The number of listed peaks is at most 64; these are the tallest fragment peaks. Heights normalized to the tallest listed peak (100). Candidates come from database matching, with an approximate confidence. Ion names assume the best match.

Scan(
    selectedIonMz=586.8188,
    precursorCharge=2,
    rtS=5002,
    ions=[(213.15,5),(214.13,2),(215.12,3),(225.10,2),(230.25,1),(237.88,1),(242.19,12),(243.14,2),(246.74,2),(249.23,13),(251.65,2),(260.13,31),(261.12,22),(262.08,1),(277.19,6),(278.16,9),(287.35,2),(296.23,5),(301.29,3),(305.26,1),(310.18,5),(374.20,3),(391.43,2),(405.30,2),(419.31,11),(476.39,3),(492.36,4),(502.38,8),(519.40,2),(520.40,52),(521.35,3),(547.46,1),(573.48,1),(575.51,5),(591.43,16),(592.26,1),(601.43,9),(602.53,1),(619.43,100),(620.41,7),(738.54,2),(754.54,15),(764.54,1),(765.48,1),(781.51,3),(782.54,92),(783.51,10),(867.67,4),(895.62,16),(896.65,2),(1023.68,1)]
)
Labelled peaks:
  278.16 y2 +QM
  754.54 y6
  419.31 b1 +(tmtpro)-N
  619.43 b3 +SL
  782.54 b4 +Y
  895.62 b5 +L
  1023.68 b6 +Q
  260.13 y2-H2O
  374.20 y3-NH3
  601.43 b3-H2O
  591.43 a3
  867.67 a5
  620.41 b3 iso1
  783.51 b4 iso1
  896.65 b5 iso1
Hits:
1) (tmtpro)-NSLYLQM (98%)
PTMs: a TMTpro tag on the N-terminus | Monoisotopic mass: 1171.6232 Da | Error: -0.1 ppm | Intensity explained: 64% | Order not shown by the fragments: S2-L3

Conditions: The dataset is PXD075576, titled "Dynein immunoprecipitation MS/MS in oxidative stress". Source species: Homo sapiens. Proteins were digested with trypsin. Which instrument and fragmentation? Orbitrap Eclipse and HCD. Low-resolution MS/MS; allow 0.5 m/z on fragment masses.